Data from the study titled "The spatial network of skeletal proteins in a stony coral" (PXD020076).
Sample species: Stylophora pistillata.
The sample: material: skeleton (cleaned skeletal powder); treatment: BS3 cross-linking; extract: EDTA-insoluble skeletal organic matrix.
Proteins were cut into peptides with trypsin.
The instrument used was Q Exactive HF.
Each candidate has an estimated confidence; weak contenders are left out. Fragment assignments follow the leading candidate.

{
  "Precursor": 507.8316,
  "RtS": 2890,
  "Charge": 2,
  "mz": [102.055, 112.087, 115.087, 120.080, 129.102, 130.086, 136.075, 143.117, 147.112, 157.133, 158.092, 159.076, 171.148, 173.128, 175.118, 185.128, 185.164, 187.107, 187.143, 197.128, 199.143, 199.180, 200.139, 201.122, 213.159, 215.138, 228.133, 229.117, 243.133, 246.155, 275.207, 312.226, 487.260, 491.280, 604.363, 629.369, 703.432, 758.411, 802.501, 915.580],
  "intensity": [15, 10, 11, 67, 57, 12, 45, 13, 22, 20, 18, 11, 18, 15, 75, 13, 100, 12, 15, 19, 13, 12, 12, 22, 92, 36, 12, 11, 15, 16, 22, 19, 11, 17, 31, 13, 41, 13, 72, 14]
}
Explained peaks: 129.102: y1-H2O+; 130.086: y1-NH3+; 147.112: y1+; 171.148: VV-CO internal; 185.164: a2+; 187.143: IT-CO internal; 197.128: IT-H2O internal; 199.143: VV internal; 213.159: b2+; 215.138: IT internal; 275.207: y2+; 312.226: b3+; 491.280: y4+; 604.363: y5+; 703.432: y6+; 802.501: y7+; 915.580: y8+
Proposed sequence: VLVVITDKK
Chance of being right: 0.35
Could also be: VLVVLTDKK (confidence 0.30); VIVVITDKK (confidence 0.30)